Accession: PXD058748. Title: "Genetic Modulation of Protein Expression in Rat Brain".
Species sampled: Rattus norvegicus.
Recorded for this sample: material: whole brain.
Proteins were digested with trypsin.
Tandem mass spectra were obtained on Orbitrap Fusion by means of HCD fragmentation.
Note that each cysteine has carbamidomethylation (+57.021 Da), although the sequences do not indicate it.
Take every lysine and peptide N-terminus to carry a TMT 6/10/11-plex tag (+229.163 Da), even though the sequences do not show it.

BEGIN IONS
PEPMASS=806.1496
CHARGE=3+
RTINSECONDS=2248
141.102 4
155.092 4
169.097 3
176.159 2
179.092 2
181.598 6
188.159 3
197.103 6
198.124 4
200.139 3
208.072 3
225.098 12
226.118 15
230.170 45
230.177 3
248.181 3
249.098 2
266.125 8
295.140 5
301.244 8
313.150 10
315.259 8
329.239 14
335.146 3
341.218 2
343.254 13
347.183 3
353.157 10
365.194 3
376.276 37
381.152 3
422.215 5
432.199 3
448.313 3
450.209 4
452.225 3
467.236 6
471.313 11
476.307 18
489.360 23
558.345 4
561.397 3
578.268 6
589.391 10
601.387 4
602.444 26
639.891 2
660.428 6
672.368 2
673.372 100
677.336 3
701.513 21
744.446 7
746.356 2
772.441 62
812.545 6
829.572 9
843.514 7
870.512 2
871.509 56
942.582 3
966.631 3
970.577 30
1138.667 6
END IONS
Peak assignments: 673.372 = b4, 772.441 = b5, 871.509 = b6, 230.170 = cleaved tag, 376.276 = y1, 970.577 = b7, 602.444 = y3, 489.360 = y2, 701.513 = y4, 226.118 = int(PQ), 343.254 = b1, 225.098 = int(SH), 471.313 = b2, 313.150 = int(PQS), 353.157 = int(QSH), 829.572 = y5, 315.259 = a1, 266.125 = int(HQ), 744.446 = a5, 843.514 = a6, 812.545 = y5-NH3, 1138.667 = b9, 578.268 = int(PQSHQ), 197.103 = int(SH-CO), 295.140 = int(PQS-H2O), 450.209 = int(PQSH), 558.345 = b3, 141.102 = int(PA-CO), 198.124 = int(PQ-CO), 966.631 = y6, 452.225 = int(SHQV), 335.146 = int(QSH-H2O), 942.582 = a7, 677.336 = int(PQSHQV), 169.097 = int(PA), 365.194 = int(HQV), 341.218 = int(QVL), 639.891 = y9++
Hits: {"LQSDVVVPAPQSHQVLIK": "99%"}
PTMs: only the fixed ones
Precursor error: +0.6 ppm
Intensity explained: 82%
Cleavages seen: 14 of 17
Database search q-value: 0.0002
Taxon: Rattus norvegicus
Neutral mass: 2415.427 Da
Stretches of unproven order: P8-A9, P10-S12